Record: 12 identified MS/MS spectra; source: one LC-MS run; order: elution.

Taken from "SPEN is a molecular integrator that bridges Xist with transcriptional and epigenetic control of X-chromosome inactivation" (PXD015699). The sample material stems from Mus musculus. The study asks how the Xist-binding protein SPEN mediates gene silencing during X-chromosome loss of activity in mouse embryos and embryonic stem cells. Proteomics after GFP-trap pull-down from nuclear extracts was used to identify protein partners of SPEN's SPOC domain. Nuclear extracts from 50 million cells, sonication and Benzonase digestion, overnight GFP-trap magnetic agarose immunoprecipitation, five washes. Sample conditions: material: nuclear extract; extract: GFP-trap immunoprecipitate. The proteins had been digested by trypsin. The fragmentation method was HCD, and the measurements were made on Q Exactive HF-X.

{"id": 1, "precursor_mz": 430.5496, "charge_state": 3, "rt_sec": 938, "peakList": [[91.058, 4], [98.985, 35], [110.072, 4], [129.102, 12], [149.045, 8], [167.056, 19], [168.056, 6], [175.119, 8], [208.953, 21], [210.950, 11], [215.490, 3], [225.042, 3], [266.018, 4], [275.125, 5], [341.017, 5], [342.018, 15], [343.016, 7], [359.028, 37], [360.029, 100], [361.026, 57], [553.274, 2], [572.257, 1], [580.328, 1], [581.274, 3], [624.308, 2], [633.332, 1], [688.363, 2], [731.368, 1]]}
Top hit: KDRHEASGFSR - 90%
Modifications: none
Explained intensity: 5%
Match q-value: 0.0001
Labelled peaks: 175.12 (y1) | 553.27 (y5) | 624.31 (y6) | 581.27 (y10^2+) | 572.26 (y10-H2O^2+) | 110.07 (Imm-H)

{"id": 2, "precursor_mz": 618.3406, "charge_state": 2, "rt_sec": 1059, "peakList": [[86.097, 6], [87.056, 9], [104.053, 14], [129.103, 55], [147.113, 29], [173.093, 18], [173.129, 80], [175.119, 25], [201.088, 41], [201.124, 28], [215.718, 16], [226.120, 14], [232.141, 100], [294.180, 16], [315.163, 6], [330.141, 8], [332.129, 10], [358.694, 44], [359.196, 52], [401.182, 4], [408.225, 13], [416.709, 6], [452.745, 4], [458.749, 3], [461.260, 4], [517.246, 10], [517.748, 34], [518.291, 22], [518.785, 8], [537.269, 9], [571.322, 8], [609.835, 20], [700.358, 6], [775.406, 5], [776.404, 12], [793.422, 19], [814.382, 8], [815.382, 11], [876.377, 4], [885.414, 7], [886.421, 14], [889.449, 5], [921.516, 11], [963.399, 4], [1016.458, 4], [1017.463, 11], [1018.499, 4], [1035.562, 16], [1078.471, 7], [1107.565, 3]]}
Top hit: SLNKQKENFK - 99%
Modifications: none
Explained intensity: 43%
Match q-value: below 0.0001
Labelled peaks: 147.11 (y1) | 294.18 (y2) | 408.23 (y3) | 537.27 (y4) | 793.42 (y6) | 921.52 (y7) | 461.26 (y7^2+) | 1035.56 (y8) | 518.29 (y8^2+) | 201.12 (b2) | 315.16 (b3) | 571.32 (b5) | 129.10 (y1-H2O) | 775.41 (y6-H2O) | 776.40 (y6-NH3) | 452.75 (y7-NH3^2+) | 173.13 (a2) | 609.84 (prec-NH3^2+) | 86.10 (Imm-L/I) | 87.06 (Imm-N)

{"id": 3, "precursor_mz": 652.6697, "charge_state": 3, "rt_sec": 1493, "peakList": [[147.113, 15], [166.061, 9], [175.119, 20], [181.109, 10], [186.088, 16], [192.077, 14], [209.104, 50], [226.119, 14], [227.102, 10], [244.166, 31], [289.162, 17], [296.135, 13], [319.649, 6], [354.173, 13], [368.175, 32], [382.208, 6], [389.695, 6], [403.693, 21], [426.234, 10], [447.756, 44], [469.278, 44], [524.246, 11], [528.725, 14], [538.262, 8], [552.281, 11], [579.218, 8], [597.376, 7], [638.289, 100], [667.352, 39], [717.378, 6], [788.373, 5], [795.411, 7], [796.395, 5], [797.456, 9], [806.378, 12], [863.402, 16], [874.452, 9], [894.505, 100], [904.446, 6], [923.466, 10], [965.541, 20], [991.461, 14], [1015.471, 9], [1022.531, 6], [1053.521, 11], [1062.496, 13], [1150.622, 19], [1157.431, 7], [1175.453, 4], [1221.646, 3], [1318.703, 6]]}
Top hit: AHSVENPAGQAPEAKPQPK - 99%
Modifications: none
Explained intensity: 73%
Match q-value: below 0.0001
Labelled peaks: 147.11 (y1) | 244.17 (y2) | 469.28 (y4) | 597.38 (y5) | 797.46 (y7) | 894.51 (y8) | 447.76 (y8^2+) | 965.54 (y9) | 1150.62 (y11) | 1318.70 (y13) | 874.45 (y17^2+) | 209.10 (b2) | 296.14 (b3) | 524.25 (b5) | 638.29 (b6) | 319.65 (b6^2+) | 368.18 (b7^2+) | 806.38 (b8) | 403.69 (b8^2+) | 863.40 (b9) | 991.46 (b10) | 1062.50 (b11) | 788.37 (b8-H2O) | 181.11 (a2) | 186.09 (internal GQ) | 226.12 (internal PQ) | 227.10 (internal PE) | 426.23 (internal PEAK)
Apparently also in the isolation window: GPQVQQPPPSNR, 2+, precursor 652.84. Ions: 175.12 (y1) | 289.16 (y2) | 382.21 (b4) | 667.35 (y6) | 795.41 (y7) | 923.47 (y8)

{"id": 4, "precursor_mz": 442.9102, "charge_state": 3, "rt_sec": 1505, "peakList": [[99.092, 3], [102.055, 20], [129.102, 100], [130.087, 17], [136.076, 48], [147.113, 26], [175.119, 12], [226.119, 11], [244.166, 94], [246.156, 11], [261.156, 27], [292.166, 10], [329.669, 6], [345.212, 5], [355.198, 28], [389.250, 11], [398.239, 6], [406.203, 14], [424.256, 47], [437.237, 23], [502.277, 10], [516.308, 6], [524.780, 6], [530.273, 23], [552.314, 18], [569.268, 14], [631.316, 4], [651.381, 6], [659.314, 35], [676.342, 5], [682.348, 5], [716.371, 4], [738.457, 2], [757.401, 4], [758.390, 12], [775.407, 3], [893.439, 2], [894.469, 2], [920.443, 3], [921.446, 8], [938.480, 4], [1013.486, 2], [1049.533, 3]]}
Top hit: QYRVEVYKNK - 99%
Modifications: none
Explained intensity: 59%
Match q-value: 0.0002
Labelled peaks: 147.11 (y1) | 261.16 (y2) | 389.25 (y3) | 552.31 (y4) | 651.38 (y5) | 676.34 (b5) | 775.41 (b6) | 938.48 (b7) | 129.10 (y1-H2O) | 130.09 (y1-NH3) | 530.27 (b4-NH3) | 659.31 (b5-NH3) | 329.67 (b5-H2O^2+) | 757.40 (b6-H2O) | 758.39 (b6-NH3) | 921.45 (b7-NH3) | 1049.53 (b8-NH3) | 524.78 (b8-H2O^2+) | 437.24 (prec-NH3^3+) | 292.17 (internal YK) | 102.06 (Imm-E) | 136.08 (Imm-Y)

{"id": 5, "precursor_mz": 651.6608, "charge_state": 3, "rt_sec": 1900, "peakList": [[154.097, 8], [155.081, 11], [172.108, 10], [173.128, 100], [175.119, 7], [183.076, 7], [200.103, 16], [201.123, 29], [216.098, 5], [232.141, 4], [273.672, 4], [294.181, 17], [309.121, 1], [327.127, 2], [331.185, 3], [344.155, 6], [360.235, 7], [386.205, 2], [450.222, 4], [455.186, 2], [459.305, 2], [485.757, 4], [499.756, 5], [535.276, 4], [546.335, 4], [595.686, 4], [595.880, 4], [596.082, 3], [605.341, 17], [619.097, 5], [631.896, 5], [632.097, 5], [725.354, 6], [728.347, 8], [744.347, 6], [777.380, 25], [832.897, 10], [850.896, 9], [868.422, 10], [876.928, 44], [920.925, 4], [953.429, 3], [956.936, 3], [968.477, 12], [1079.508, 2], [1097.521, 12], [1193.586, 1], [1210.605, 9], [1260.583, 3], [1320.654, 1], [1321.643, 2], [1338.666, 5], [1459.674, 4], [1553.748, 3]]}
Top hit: TVAQSQQLETSSQRDFK - 99%
Modifications: none
Explained intensity: 67%
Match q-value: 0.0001
Labelled peaks: 294.18 (y2) | 968.48 (y8) | 1097.52 (y9) | 1210.61 (y10) | 1338.67 (y11) | 1553.75 (y13) | 777.38 (y13^2+) | 876.93 (y15^2+) | 201.12 (b2) | 1079.51 (y9-H2O) | 1193.59 (y10-NH3) | 1320.65 (y11-H2O) | 1321.64 (y11-NH3) | 832.90 (y14-NH3^2+) | 868.42 (y15-NH3^2+) | 725.35 (b7-H2O) | 173.13 (a2) | 172.11 (internal AQ-CO) | 200.10 (internal AQ) | 216.10 (internal QS) | 344.16 (internal QSQ) | 386.21 (internal VAQS)

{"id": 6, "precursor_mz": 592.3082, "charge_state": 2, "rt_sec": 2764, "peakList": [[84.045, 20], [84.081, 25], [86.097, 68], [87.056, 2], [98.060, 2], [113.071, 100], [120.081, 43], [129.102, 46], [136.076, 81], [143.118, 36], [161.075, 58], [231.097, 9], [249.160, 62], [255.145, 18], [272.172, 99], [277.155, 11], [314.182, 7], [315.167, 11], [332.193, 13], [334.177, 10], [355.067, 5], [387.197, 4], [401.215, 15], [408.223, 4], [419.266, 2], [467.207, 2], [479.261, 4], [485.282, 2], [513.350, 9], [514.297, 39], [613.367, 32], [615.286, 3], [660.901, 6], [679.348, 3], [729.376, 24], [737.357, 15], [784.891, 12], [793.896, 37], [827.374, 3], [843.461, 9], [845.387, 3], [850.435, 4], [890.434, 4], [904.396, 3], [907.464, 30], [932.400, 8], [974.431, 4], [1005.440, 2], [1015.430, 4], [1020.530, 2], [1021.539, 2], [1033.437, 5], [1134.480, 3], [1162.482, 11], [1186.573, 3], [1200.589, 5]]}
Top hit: YIGISQNFNK - 99%
Modifications: none
Explained intensity: 41%
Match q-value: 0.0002
Labelled peaks: 408.22 (y3) | 737.36 (y6) | 850.44 (y7) | 907.46 (y8) | 1020.53 (y9) | 277.16 (b2) | 334.18 (b3) | 129.10 (y1-H2O) | 890.43 (y8-NH3) | 249.16 (a2) | 84.05 (Imm-Q-NH3) | 84.08 (Imm-K-NH3) | 86.10 (Imm-L/I) | 87.06 (Imm-N) | 120.08 (Imm-F) | 136.08 (Imm-Y)

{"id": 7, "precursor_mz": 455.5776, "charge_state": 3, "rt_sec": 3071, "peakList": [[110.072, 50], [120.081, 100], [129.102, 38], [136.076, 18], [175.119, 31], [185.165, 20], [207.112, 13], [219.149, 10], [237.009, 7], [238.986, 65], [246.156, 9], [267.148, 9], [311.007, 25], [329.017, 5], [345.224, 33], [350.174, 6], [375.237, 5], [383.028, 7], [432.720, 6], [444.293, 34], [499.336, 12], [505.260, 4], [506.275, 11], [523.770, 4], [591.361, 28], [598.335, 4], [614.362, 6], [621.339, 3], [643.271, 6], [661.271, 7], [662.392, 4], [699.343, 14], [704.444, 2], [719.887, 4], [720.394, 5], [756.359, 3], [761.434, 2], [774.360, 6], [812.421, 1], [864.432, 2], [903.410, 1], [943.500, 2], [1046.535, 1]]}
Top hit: DGKDSASLFVVAR - 99%
Modifications: none
Explained intensity: 42%
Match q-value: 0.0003
Labelled peaks: 175.12 (y1) | 246.16 (y2) | 345.22 (y3) | 444.29 (y4) | 591.36 (y5) | 704.44 (y6) | 661.27 (b7) | 774.36 (b8) | 643.27 (b7-H2O) | 756.36 (b8-H2O) | 120.08 (Imm-F)

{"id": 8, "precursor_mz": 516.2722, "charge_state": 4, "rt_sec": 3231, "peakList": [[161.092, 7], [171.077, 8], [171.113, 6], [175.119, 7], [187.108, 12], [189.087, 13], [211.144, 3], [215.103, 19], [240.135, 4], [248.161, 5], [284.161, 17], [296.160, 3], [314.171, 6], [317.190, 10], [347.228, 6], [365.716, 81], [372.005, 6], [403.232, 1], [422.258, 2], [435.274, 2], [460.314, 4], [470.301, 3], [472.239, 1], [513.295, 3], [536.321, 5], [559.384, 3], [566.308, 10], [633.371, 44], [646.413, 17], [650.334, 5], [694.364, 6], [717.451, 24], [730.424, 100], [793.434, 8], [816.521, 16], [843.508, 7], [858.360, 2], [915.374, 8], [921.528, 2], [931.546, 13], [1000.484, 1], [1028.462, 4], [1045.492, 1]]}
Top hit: LGAGERDAEEIKVQPFFR - 90%
Modifications: none
Explained intensity: 10%
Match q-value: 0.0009
Labelled peaks: 175.12 (y1) | 566.31 (y4) | 694.36 (y5) | 793.43 (y6) | 921.53 (y7) | 650.33 (y17^3+) | 171.11 (b2) | 1028.46 (b10)
Apparently also in the isolation window: TSLPPTFIR, 2+, precursor 516.30. Ions: 189.09 (b2) | 435.27 (y3) | 536.32 (y4) | 633.37 (y5) | 730.42 (y6) | 843.51 (y7)

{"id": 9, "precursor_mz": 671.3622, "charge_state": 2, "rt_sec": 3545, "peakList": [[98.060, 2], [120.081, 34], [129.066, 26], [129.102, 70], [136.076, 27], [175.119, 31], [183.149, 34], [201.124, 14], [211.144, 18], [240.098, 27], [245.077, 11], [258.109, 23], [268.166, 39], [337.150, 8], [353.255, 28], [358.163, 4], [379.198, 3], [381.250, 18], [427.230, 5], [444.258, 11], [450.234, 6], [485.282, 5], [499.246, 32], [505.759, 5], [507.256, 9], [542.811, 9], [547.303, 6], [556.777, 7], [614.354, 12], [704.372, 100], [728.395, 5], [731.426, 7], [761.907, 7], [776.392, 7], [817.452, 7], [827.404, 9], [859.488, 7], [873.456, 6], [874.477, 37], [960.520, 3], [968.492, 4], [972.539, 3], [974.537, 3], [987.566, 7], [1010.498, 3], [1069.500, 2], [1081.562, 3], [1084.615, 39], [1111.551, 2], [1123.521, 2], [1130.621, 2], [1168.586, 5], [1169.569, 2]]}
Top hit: EQPLGLPYPATR - 99%
Modifications: none
Explained intensity: 58%
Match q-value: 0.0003
Labelled peaks: 175.12 (y1) | 444.26 (y4) | 704.37 (y6) | 817.45 (y7) | 874.48 (y8) | 987.57 (y9) | 1084.62 (y10) | 542.81 (y10^2+) | 258.11 (b2) | 427.23 (y4-NH3) | 485.28 (y9-H2O^2+) | 240.10 (b2-H2O) | 337.15 (b3-H2O) | 450.23 (b4-H2O) | 507.26 (b5-H2O) | 183.15 (internal PL-CO) | 211.14 (internal PL) | 268.17 (internal PLG) | 381.25 (internal PLGL) | 136.08 (Imm-Y)

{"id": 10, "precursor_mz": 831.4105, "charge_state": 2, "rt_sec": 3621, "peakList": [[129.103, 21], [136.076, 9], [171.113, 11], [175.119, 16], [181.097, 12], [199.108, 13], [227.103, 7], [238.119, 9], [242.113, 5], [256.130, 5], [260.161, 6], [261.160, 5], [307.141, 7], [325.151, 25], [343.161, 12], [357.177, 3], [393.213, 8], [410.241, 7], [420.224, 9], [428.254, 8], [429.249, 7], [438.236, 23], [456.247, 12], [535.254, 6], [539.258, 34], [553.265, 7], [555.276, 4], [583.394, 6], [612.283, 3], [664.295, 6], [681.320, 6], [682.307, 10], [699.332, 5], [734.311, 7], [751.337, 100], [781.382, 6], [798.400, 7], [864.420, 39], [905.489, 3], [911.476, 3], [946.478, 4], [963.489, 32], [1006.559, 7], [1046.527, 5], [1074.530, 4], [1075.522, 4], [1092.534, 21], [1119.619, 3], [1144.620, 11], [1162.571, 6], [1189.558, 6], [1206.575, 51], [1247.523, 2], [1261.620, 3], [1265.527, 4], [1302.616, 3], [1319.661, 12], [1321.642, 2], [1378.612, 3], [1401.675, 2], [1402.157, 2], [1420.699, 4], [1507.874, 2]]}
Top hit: SGPTLNEVIPDSYNR - 99%
Modifications: none
Explained intensity: 75%
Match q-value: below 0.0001
Labelled peaks: 175.12 (y1) | 539.26 (y4) | 751.34 (y6) | 864.42 (y7) | 963.49 (y8) | 1092.53 (y9) | 1206.58 (y10) | 1319.66 (y11) | 1420.70 (y12) | 242.11 (b3) | 343.16 (b4) | 456.25 (b5) | 699.33 (b7) | 798.40 (b8) | 911.48 (b9) | 734.31 (y6-NH3) | 1074.53 (y9-H2O) | 1189.56 (y10-NH3) | 325.15 (b4-H2O) | 438.24 (b5-H2O) | 553.27 (b6-NH3) | 681.32 (b7-H2O) | 682.31 (b7-NH3) | 428.25 (a5) | 171.11 (internal PT-CO) | 181.10 (internal PT-H2O) | 199.11 (internal PT) | 238.12 (internal GPT-H2O) | 256.13 (internal GPT) | 357.18 (internal LNE) | 555.28 (internal PTLNE) | 136.08 (Imm-Y)

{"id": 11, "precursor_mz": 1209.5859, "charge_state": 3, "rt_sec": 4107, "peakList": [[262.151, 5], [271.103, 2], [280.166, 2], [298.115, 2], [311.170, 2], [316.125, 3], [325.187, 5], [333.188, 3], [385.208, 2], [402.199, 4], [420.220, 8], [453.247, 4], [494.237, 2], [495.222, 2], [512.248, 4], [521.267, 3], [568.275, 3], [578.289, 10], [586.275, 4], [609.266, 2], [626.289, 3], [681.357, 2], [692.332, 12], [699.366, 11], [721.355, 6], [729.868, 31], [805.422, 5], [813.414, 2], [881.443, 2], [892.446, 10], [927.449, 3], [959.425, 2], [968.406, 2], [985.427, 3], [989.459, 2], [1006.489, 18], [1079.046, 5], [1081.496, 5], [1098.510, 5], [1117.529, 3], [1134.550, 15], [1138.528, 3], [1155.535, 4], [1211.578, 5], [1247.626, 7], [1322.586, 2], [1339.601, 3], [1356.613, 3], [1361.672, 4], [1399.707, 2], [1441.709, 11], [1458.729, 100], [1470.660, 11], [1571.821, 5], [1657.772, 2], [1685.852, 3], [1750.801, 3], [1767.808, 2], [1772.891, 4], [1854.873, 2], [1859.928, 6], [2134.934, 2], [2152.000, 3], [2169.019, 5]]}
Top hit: GNGSPVNGSSQLGNSNPSLSSNIPNLQNSLNGTSASR - 99%
Modifications: none
Explained intensity: 88%
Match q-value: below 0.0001
Labelled peaks: 262.15 (y2) | 333.19 (y3) | 420.22 (y4) | 521.27 (y5) | 578.29 (y6) | 692.33 (y7) | 805.42 (y8) | 892.45 (y9) | 1006.49 (y10) | 1134.55 (y11) | 1247.63 (y12) | 1361.67 (y13) | 1458.73 (y14) | 729.87 (y14^2+) | 1571.82 (y15) | 1685.85 (y16) | 1772.89 (y17) | 1859.93 (y18) | 1079.05 (y21^2+) | 316.13 (b4) | 512.25 (b6) | 626.29 (b7) | 985.43 (b11) | 1098.51 (b12) | 1155.54 (b13) | 1356.61 (b15) | 1470.66 (b16) | 1767.81 (b19) | 1854.87 (b20) | 2169.02 (b23) | 989.46 (y10-NH3) | 1117.53 (y11-NH3) | 1441.71 (y14-NH3) | 721.36 (y14-NH3^2+) | 298.12 (b4-H2O) | 494.24 (b6-H2O) | 495.22 (b6-NH3) | 609.27 (b7-NH3) | 968.41 (b11-NH3) | 1081.50 (b12-NH3) | 1339.60 (b15-NH3) | 1750.80 (b19-NH3) | 2152.00 (b23-NH3) | 311.17 (internal PVN) | 325.19 (internal NIP) | 385.21 (internal PSLS) | 402.20 (internal LSSN) | 453.25 (internal PNLQ)

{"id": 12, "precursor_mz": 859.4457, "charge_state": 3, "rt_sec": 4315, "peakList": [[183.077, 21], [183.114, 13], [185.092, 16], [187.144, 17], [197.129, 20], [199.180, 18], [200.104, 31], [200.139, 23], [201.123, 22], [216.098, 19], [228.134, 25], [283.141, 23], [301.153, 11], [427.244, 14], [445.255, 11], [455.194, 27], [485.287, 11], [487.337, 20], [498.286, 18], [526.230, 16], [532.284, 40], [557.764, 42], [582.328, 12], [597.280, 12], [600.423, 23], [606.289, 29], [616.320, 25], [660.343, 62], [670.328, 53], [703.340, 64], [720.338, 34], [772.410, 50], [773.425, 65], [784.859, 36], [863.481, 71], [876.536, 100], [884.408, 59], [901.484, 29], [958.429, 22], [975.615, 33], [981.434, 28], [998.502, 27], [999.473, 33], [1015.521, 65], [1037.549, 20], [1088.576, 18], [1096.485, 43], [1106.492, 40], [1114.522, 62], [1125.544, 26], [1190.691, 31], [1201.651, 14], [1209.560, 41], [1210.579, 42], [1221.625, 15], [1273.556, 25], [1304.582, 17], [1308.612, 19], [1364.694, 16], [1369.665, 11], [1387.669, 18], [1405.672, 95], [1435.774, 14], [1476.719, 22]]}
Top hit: EAEEENLNKSEISQVFEIALKR - 90%
Modifications: none
Explained intensity: 14%
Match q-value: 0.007
Labelled peaks: 487.34 (y4) | 600.42 (y5) | 876.54 (y7) | 975.62 (y8) | 1190.69 (y10) | 1273.56 (b11) | 200.14 (y3-NH3^2+) | 183.08 (b2-H2O)